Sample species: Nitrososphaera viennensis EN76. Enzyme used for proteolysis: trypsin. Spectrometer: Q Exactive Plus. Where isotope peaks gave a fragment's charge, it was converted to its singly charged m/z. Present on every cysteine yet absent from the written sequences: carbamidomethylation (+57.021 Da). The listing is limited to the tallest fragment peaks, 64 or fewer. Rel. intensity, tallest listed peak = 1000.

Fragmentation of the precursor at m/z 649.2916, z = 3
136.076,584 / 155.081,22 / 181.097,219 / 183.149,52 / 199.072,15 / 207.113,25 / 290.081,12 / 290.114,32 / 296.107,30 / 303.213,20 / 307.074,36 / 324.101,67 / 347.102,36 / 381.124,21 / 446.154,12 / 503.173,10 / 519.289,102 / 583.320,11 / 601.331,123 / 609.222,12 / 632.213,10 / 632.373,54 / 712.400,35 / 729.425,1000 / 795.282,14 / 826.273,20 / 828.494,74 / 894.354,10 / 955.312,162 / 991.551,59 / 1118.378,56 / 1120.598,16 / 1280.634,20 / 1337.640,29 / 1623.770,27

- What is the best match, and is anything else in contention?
  YCGPMGCEYVPLSERK
Confidence in the match: 99%

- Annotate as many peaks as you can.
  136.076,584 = immonium Y / 155.081,22 = int(GP) / 181.097,219 = none / 183.149,52 = none / 199.072,15 = none / 207.113,25 = none / 290.081,12 = int(CE) / 290.114,32 = none / 296.107,30 = a2 / 303.213,20 = y2 / 307.074,36 = none / 324.101,67 = b2 / 347.102,36 = int(GCE) / 381.124,21 = b3 / 446.154,12 = int(CGPM) / 503.173,10 = none / 519.289,102 = y4 / 583.320,11 = int(PLSER) / 601.331,123 = none / 609.222,12 = b5 / 632.213,10 = none / 632.373,54 = y5 / 712.400,35 = y6-NH3 / 729.425,1000 = y6 / 795.282,14 = none / 826.273,20 = b7 / 828.494,74 = y7 / 894.354,10 = none / 955.312,162 = b8 / 991.551,59 = y8 / 1118.378,56 = b9 / 1120.598,16 = y9 / 1280.634,20 = y10 / 1337.640,29 = y11 / 1623.770,27 = none

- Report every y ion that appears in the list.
  y2, y4, y5, y6, y7, y8, y9, y10 and y11.

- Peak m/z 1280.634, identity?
  The identity of the m/z 1280.634 peak is y10: the last 10 residues (CEYVPLSERK), charge 1+.